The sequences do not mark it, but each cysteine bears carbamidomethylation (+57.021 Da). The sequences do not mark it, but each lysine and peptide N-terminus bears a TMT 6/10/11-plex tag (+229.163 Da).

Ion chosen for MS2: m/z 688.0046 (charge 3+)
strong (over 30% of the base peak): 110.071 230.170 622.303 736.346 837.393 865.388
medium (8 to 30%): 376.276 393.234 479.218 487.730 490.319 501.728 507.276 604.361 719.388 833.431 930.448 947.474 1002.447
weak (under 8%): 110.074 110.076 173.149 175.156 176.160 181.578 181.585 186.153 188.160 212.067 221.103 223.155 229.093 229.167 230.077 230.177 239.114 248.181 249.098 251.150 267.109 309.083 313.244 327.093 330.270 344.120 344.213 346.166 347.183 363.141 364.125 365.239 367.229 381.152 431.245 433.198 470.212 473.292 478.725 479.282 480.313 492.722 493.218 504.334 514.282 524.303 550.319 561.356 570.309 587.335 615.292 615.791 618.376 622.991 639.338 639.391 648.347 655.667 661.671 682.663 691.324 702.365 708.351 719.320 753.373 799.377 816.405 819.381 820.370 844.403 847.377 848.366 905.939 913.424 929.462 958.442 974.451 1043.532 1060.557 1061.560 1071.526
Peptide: YNDNEHINNDNNK
Chance of being right: 99%
Precursor mass error: +0.1 ppm | Matched intensity: 80% | Protein: Repressor of RNA polymerase III transcription MAF1 (PF3D7_0416500, Q8I1S2) | Protein positions: 145-157 | Protein's organism: Plasmodium falciparum | Precursor neutral mass: 2060.992 Da
Ions assigned: 376.276 [y1+] | 490.319 [y2+] | 604.361 [y3+] | 719.388 [y4+] | 833.431 [y5+] | 947.474 [y6+] | 1060.557 [y7+] | 393.234 [b1+] | 507.276 [b2+] | 622.303 [b3+] | 736.346 [b4+] | 865.388 [b5+] | 1002.447 [b6+] | 501.728 [b6++] | 615.292 [b8++] | 473.292 [y2-NH3+] | 587.335 [y3-NH3+] | 702.365 [y4-NH3+] | 816.405 [y5-NH3+] | 929.462 [y6-H2O+] | 930.448 [y6-NH3+] | 1043.532 [y7-NH3+] | 719.320 [b4-NH3+] | 847.377 [b5-H2O+] | 848.366 [b5-NH3+] | 492.722 [b6-H2O++] | 493.218 [b6-NH3++] | 365.239 [a1+] | 479.282 [a2+] | 708.351 [a4+] | 837.393 [a5+] | 974.451 [a6+] | 223.155 [internal-HI-CO] | 229.093 [internal-NN] | 230.077 [internal-ND] | 239.114 [internal-EH-CO] | 249.098 [internal-EH-H2O] | 251.150 [internal-HI] | 267.109 [internal-EH] | 344.120 [internal-NDN] | 363.141 [internal-NEH-H2O] | 381.152 [internal-NEH] | 110.071 [H immonium] | 230.170 [whole tag] | 615.791 [b8++ isotope] | 1061.560 [y7+ isotope]

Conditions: The sample was taken from Plasmodium falciparum 3D7. For digestion, trypsin was used. Which instrument and fragmentation? Orbitrap Eclipse and HCD.